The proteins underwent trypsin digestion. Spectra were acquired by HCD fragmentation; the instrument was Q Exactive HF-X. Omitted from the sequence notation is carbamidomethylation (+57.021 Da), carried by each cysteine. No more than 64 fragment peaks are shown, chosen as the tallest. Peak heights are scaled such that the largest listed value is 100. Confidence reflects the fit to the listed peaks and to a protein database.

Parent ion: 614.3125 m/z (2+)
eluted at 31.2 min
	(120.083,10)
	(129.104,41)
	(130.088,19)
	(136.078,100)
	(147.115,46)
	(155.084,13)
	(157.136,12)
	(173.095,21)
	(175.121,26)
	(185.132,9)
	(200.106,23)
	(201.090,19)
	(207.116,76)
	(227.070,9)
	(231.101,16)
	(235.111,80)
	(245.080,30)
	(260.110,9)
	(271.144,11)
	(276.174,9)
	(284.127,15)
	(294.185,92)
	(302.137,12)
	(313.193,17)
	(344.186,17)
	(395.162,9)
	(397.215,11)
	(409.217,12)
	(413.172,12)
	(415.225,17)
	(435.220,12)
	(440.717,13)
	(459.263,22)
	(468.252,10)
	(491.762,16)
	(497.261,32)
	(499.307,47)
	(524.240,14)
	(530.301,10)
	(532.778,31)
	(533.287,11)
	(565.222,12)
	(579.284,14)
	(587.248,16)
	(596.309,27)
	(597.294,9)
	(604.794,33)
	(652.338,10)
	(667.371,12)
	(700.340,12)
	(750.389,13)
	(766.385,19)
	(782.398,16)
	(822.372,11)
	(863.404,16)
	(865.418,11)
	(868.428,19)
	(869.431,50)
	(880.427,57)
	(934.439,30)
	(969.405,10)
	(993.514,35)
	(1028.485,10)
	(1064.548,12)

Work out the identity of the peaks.
147.12 (y1 +K) | 294.19 (y2 +F) | 409.22 (y3 +D) | 524.24 (y4 +D) | 652.34 (y5 +K) | 766.39 (y6 +N) | 880.43 (y7 +N) | 440.72 (y7^2) | 993.51 (y8 +I) | 497.26 (y8^2) | 1064.55 (y9 +A) | 532.78 (y9^2) | 235.11 (b2 +YA) | 934.44 (b8) | 129.10 (y1-18) | 130.09 (y1-17) | 276.17 (y2-18) | 863.40 (y7-17) | 207.12 (a2) | 157.14 (int. AI-28) | 185.13 (int. AI) | 120.08 (immonium F) | 136.08 (immonium Y)

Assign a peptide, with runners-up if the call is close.
YAINNKDDFK [0.99]
Probably mixed in: AEYDGYAPTNK, charge 2, m/z 614.79; its peaks: 201.09 (b2) | 459.26 (y4) | 530.30 (y5) | 750.39 (y7) | 865.42 (y8) | 1028.49 (y9)